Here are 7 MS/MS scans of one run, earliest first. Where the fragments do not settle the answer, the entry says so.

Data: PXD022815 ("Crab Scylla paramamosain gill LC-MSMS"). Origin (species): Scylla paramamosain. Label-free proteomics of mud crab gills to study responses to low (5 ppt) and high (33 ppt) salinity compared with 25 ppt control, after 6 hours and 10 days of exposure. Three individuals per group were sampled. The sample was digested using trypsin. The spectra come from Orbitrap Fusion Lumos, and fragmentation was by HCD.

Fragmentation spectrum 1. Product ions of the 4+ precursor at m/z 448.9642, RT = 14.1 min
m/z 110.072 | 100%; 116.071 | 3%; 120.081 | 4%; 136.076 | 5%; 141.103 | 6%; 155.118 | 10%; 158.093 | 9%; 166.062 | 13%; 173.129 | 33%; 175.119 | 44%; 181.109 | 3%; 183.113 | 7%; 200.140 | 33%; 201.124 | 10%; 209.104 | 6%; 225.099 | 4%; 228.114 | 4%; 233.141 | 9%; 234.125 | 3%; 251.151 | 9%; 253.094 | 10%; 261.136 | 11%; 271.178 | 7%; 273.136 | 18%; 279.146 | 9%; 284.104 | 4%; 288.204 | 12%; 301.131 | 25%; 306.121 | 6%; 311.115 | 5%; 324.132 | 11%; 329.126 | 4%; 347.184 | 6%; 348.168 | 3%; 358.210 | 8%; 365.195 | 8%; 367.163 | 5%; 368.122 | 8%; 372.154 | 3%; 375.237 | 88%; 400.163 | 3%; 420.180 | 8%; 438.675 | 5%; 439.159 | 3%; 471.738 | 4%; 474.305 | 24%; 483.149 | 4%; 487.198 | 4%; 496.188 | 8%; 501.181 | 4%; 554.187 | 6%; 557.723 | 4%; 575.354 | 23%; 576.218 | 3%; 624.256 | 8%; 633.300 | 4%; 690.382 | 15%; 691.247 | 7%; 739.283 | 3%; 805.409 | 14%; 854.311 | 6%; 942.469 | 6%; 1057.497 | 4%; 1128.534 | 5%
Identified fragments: 175.119 -> y1 +R, 288.204 -> y2 +I, 375.237 -> y3 +S, 474.305 -> y4 +V, 575.354 -> y5 +T, 690.382 -> y6 +D, 805.409 -> y7 +D, 942.469 -> y8 +H, 471.738 -> y8 2+, 1057.497 -> y9 +D, 1128.534 -> y10 +A, 633.300 -> y11 2+ +H, 365.195 -> b3 +NIH, 158.093 -> y1-NH3, 271.178 -> y2-NH3, 358.210 -> y3-NH3, 347.184 -> b3-H2O, 348.168 -> b3-NH3, 200.140 -> a2, 173.129 -> internal TV-CO, 181.109 -> internal HA-CO, 183.113 -> internal TV-H2O, 201.124 -> internal TV, 209.104 -> internal HA, 225.099 -> internal DH-CO, 251.151 -> internal IH, 253.094 -> internal DH, 273.136 -> internal HY-CO, 301.131 -> internal HY, 324.132 -> internal HAD, 368.122 -> internal DHD, 439.159 -> internal ADHD, 483.149 -> internal DHDD, 487.198 -> internal YHAD, 110.072 -> immonium H, 136.076 -> immonium Y
Putative peptide: NIHYHADHDDTVSIR
Confidence in the match: 0.99
Lower-ranked matches: none found
Formula: C76H113N25O26
Share of listed intensity explained: 78%

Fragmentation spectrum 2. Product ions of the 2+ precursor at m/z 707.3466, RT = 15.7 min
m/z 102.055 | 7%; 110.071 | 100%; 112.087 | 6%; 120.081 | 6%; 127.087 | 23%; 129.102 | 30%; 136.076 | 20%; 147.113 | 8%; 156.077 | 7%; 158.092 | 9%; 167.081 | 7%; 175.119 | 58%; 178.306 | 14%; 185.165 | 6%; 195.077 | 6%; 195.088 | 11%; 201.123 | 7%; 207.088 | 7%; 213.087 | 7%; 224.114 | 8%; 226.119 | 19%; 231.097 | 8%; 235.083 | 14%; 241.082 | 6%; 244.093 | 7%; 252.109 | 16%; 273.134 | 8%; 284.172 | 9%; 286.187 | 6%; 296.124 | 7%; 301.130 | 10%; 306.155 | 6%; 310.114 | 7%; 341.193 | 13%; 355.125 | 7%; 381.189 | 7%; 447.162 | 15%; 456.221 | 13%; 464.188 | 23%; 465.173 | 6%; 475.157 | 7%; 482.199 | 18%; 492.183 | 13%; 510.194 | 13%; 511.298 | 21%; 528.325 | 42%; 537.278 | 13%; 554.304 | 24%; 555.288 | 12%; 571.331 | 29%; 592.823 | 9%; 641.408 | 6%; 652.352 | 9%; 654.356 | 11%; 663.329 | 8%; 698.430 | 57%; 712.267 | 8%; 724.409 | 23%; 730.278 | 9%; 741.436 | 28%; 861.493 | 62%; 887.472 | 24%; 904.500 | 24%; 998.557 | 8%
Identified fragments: 175.119 -> y1 +R, 571.331 -> y4 +PQK[Carbamyl], 741.436 -> y6 +GI, 904.500 -> y7 +Y, 510.194 -> b4, 730.278 -> b6 +YG, 158.092 -> y1-NH3, 554.304 -> y4-NH3, 724.409 -> y6-NH3, 887.472 -> y7-NH3, 241.082 -> b2-H2O, 355.125 -> b3-H2O, 492.183 -> b4-H2O, 712.267 -> b6-H2O, 102.055 -> a1, 231.097 -> a2, 482.199 -> a4, 110.071 -> immonium H, 112.087 -> immonium R-NH3, 136.076 -> immonium Y
Putative peptide: EENHYGIPQK[Carbamyl]R
Confidence in the match: 0.55
Lower-ranked matches: none found

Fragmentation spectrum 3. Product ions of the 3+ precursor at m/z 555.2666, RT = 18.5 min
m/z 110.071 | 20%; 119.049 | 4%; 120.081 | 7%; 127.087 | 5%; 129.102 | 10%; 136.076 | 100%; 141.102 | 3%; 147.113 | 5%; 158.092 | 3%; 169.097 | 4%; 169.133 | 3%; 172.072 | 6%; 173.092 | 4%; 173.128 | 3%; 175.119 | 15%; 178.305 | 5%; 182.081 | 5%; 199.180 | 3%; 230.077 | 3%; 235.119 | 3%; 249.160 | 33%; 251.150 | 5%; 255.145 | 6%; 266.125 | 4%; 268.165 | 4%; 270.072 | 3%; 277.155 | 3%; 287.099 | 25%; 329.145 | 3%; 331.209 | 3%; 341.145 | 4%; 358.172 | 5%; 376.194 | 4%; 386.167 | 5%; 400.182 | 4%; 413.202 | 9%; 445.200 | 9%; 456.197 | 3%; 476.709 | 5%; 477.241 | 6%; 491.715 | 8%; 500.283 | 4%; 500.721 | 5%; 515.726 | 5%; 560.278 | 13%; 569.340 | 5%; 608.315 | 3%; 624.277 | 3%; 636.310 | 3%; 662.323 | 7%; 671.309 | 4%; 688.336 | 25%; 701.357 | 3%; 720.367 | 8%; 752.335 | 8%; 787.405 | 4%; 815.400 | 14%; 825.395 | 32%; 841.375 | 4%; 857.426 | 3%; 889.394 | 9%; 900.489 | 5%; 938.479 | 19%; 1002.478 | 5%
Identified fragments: 175.119 -> y1 +R, 376.194 -> y3 +NS, 477.241 -> y4 +T, 624.277 -> y5 +M[Oxidation], 752.335 -> y6 +Q, 889.394 -> y7 +H, 445.200 -> y7 2+, 1002.478 -> y8 +L, 277.155 -> b2 +YL, 158.092 -> y1-NH3, 560.278 -> y5-CH4SO, 688.336 -> y6-CH4SO, 825.395 -> y7-CH4SO, 413.202 -> y7-CH4SO 2+, 938.479 -> y8-CH4SO, 249.160 -> a2, 172.072 -> internal GN, 230.077 -> internal ND, 251.150 -> internal LH, 266.125 -> internal HQ, 287.099 -> internal GND, 329.145 -> internal NDV, 386.167 -> internal GNDV, 400.182 -> internal LGND, 110.071 -> immonium H, 136.076 -> immonium Y
Putative peptide: YLGNDVLHQM[Oxidation]TNSR
Confidence in the match: 0.98
Lower-ranked matches: none found
Formula: C69H110N22O24S
Share of listed intensity explained: 67%
Taxon: Scylla paramamosain

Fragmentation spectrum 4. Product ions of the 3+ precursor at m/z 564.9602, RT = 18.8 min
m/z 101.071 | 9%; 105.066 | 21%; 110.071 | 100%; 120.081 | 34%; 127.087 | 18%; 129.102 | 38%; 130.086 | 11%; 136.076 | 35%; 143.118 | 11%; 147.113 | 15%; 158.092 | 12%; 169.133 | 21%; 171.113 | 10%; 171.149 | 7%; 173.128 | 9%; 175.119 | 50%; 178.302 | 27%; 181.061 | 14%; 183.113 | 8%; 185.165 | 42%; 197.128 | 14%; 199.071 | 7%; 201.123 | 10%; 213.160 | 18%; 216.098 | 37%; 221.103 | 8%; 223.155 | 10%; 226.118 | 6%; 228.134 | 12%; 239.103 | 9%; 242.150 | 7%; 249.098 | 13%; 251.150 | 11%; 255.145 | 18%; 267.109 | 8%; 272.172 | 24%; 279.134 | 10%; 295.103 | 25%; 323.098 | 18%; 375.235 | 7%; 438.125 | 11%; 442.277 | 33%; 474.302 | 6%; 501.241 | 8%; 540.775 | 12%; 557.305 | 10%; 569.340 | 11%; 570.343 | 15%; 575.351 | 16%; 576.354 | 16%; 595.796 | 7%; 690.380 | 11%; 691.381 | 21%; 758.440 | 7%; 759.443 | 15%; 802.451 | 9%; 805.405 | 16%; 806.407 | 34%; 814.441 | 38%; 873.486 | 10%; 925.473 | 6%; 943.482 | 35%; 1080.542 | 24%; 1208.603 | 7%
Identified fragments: 175.119 -> y1 +R, 272.172 -> y2 +P, 442.277 -> y4 +AV, 557.305 -> y5 +D, 814.441 -> y8 +GSL, 943.482 -> y9 +E, 1080.542 -> y10 +H, 540.775 -> y10 2+, 1208.603 -> y11 +Q, 216.098 -> b2 +SQ, 158.092 -> y1-NH3, 255.145 -> y2-NH3, 925.473 -> y9-H2O, 595.796 -> y11-H2O 2+, 199.071 -> b2-NH3, 101.071 -> immonium Q, 110.071 -> immonium H
Putative peptide: SQVAVQHEGSLDAVPR
Confidence in the match: 0.99
Lower-ranked matches: none found
Formula: C71H117N23O25
Share of listed intensity explained: 38%
Taxon: Scylla paramamosain

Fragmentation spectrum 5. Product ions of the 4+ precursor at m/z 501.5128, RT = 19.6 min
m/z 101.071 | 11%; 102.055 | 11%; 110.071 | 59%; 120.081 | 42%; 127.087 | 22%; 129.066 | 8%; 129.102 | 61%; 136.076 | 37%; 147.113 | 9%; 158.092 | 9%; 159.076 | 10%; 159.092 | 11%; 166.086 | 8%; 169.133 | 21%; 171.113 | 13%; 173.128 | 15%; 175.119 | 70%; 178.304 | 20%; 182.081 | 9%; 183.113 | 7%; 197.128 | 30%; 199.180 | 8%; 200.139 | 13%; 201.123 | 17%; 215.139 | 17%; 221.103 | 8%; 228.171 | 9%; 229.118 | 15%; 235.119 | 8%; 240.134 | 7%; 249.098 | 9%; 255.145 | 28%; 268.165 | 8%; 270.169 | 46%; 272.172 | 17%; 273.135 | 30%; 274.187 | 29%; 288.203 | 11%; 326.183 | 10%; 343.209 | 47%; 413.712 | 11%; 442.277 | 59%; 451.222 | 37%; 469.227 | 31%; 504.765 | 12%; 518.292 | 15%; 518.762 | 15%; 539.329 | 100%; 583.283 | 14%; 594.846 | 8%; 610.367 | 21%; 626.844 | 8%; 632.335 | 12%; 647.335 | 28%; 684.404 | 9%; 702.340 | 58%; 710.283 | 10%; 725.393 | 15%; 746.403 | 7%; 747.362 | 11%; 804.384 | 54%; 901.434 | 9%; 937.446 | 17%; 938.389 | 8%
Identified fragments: 175.119 -> y1 +R, 272.172 -> y2 +P, 343.209 -> y3 +A, 442.277 -> y4 +V, 539.329 -> y5 +P, 270.169 -> y5 2+, 610.367 -> y6 +A, 725.393 -> y7 +D, 228.171 -> b2 +VK, 937.446 -> b9, 469.227 -> b9 2+, 518.762 -> b10 2+ +V, 583.283 -> b11 2+ +E, 158.092 -> y1-NH3, 255.145 -> y2-NH3, 326.183 -> y3-NH3, 159.076 -> internal SA, 169.133 -> internal PV-CO, 171.113 -> internal VA, 197.128 -> internal PV, 201.123 -> internal VE-CO, 229.118 -> internal VE, 268.165 -> internal APV, 101.071 -> immonium Q, 102.055 -> immonium E, 110.071 -> immonium H
Putative peptide: VKNN[Deamidated]GHSAQVEIDAPVAPR
Confidence in the match: 0.70
Lower-ranked matches: VKN[Deamidated]NGHSAQVEIDAPVAPR (0.15); VKNNGHSAQ[Deamidated]VEIDAPVAPR (0.05)
These differ only in where the modification sits.

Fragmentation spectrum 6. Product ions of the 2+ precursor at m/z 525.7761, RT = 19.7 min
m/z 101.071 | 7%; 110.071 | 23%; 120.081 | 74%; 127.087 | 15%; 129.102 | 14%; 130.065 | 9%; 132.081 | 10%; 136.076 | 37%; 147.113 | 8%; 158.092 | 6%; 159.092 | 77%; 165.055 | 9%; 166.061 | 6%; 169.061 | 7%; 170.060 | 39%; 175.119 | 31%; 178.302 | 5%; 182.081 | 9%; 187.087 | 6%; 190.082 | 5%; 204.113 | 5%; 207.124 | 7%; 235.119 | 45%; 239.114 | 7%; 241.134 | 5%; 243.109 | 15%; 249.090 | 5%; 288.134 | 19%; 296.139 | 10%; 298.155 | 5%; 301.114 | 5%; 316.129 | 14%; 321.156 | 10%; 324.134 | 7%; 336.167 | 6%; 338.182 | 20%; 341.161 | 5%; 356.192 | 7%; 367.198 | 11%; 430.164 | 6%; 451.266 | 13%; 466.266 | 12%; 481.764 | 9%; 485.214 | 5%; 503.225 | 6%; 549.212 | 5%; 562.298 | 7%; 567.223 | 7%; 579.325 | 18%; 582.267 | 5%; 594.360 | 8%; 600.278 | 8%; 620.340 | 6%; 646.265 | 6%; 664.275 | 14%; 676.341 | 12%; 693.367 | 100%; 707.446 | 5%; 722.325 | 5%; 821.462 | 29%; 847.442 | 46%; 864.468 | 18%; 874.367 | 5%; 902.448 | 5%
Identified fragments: 175.119 -> y1 +R, 338.182 -> y2 +Y, 451.266 -> y3 +I, 579.325 -> y4 +Q, 693.367 -> y5 +N, 864.468 -> y6 +K[Carbamyl], 158.092 -> y1-NH3, 321.156 -> y2-NH3, 562.298 -> y4-NH3, 676.341 -> y5-NH3, 847.442 -> y6-NH3, 341.161 -> b2-NH3, 243.109 -> internal NQ, 356.192 -> internal NQI, 101.071 -> immonium Q, 136.076 -> immonium Y, 159.092 -> immonium W
Putative peptide: WK[Carbamyl]NQIYR
Confidence in the match: 0.90
Lower-ranked matches: none found
Formula: C48H71N15O12
Share of listed intensity explained: 44%
Taxon: Scylla paramamosain

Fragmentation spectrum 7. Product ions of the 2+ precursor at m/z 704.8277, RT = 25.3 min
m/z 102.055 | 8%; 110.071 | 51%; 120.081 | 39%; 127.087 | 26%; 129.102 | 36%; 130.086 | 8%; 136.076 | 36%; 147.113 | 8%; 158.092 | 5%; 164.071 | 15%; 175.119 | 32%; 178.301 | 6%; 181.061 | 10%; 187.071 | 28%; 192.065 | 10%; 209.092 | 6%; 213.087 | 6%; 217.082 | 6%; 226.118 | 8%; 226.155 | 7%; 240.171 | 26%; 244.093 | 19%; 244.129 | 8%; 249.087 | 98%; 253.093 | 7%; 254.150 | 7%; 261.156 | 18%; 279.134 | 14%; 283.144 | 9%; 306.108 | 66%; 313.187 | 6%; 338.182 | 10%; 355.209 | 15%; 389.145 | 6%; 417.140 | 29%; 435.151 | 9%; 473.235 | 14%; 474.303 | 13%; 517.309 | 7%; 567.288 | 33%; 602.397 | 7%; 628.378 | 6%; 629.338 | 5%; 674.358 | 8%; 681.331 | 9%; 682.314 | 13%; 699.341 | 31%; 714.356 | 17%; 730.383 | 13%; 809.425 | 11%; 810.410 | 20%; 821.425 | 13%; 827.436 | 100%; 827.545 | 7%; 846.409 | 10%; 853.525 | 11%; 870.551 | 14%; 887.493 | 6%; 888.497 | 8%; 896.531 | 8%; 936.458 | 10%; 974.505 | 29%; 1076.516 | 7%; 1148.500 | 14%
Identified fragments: 147.113 -> y1 +K, 261.156 -> y2 +N, 473.235 -> y4 +PD, 629.338 -> y5 +R, 730.383 -> y6 +T, 827.436 -> y7 +P, 974.505 -> y8 +F, 192.065 -> b1 +[Formyl]-Y, 249.087 -> b2 +G, 306.108 -> b3 +G, 435.151 -> b4 +E, 1148.500 -> b10, 129.102 -> y1-H2O, 130.086 -> y1-NH3, 244.129 -> y2-NH3, 809.425 -> y7-H2O, 810.410 -> y7-NH3, 417.140 -> b4-H2O, 164.071 -> a1, 187.071 -> internal GE, 213.087 -> internal PD, 244.093 -> internal GGE, 355.209 -> internal PTR, 567.288 -> internal PTRPD, 681.331 -> internal PTRPDN, 102.055 -> immonium E, 120.081 -> immonium F, 136.076 -> immonium Y
Putative peptide: [Formyl]-YGGEFPTRPDNK
Confidence in the match: 0.85
Lower-ranked matches: none found
Formula: C62H89N17O21
Share of listed intensity explained: 62%